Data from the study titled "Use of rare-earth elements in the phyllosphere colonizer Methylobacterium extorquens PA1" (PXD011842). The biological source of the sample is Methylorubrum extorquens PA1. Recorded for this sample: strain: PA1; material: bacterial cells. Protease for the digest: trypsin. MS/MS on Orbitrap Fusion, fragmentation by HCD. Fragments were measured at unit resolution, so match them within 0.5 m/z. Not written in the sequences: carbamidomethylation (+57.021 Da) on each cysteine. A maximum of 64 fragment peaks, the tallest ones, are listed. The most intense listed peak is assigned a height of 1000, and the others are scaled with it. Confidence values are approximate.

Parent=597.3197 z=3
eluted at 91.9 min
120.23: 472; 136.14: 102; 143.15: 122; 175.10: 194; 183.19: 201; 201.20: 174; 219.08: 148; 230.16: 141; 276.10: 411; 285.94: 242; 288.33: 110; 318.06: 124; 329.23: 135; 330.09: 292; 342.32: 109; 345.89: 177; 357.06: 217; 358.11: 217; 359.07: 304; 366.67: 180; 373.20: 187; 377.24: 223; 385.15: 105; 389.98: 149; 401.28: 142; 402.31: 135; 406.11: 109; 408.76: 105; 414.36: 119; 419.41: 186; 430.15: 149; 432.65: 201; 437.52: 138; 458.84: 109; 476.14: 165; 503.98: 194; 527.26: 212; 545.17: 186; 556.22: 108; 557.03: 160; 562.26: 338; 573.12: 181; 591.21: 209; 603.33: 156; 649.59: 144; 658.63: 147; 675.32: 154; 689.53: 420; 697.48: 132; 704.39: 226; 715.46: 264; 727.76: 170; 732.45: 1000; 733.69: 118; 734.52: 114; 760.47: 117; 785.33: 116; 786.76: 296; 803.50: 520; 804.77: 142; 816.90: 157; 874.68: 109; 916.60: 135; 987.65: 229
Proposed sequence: EAFAGDIVALAGLK[Carbamyl]DTR
Chance of being right: 0.90
Mods: carbamylation on K14
Monoisotopic mass: 1788.9370 Da
Intensity explained: 43%
Bonds covered: 12 of 16
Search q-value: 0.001
Taxon: Methylorubrum extorquens
Measured neutral mass: 1788.937 Da
Matched peaks: 120.23 imm. F; 175.10 y1; 183.19 b2-H2O; 201.20 b2; 276.10 y2; 373.20 y3-H2O; 401.28 b4-H2O; 419.41 b4; 458.84 y8^2; 476.14 b5; 562.26 y4; 591.21 b6; 675.32 y5; 704.39 b7; 715.46 y6-NH3; 732.45 y6; 803.50 y7; 874.68 b9; 916.60 y8; 987.65 y9 or b10